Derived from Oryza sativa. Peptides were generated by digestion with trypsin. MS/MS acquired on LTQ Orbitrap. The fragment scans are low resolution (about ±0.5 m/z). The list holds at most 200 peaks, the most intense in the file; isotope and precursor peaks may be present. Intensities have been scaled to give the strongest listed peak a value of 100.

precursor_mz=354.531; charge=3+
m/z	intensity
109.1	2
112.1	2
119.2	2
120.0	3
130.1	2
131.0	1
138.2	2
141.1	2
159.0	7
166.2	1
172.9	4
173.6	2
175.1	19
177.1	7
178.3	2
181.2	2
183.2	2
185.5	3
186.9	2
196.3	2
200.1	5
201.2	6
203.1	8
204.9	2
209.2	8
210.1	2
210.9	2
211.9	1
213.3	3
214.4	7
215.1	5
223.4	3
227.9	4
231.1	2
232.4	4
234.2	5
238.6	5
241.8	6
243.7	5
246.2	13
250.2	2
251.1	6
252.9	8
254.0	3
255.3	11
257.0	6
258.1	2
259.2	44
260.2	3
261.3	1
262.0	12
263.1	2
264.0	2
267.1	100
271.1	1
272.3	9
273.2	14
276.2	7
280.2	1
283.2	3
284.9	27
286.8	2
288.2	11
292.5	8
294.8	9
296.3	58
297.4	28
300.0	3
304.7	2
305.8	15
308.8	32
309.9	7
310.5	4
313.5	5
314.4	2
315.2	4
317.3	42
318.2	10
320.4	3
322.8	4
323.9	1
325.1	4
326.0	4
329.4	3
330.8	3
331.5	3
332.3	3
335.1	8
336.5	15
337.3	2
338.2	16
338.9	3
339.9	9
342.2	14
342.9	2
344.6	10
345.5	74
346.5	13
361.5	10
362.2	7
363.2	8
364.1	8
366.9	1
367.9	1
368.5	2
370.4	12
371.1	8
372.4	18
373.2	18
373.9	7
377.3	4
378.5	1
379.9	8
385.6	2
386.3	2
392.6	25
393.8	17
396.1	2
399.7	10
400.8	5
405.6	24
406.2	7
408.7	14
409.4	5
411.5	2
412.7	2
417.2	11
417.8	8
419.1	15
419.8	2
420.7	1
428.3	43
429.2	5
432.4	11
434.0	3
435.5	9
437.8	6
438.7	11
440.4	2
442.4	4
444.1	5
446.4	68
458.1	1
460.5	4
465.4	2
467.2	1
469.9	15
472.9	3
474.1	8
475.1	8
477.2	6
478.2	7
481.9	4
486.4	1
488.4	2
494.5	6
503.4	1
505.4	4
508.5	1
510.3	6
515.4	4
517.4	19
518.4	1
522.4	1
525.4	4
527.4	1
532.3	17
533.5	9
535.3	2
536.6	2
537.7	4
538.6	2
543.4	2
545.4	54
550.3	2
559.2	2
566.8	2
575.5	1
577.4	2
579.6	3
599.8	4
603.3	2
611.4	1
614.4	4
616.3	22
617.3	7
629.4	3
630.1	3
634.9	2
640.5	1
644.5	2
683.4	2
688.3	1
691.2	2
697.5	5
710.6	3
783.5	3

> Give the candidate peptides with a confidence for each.
KMATLAEAAR (prob. 99%)

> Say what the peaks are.
mz,ion
175.1,y_1 +R
246.2,y_2 +A
317.3,y_3 +A
446.4,y_4 +E
517.4,y_5 +A
259.2,y_5^2+
432.4,b_4
545.4,b_5 +L
273.2,b_5^2+
616.3,b_6 +A
308.8,b_6^2+
373.2,b_7^2+ +E
435.5,b_9-H2O^2+
518.4,y_5 isotope
617.3,b_6 isotope

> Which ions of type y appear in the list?
y1, y2, y3, y4 and y5.

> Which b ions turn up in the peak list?
b4, b5, b6 and b7.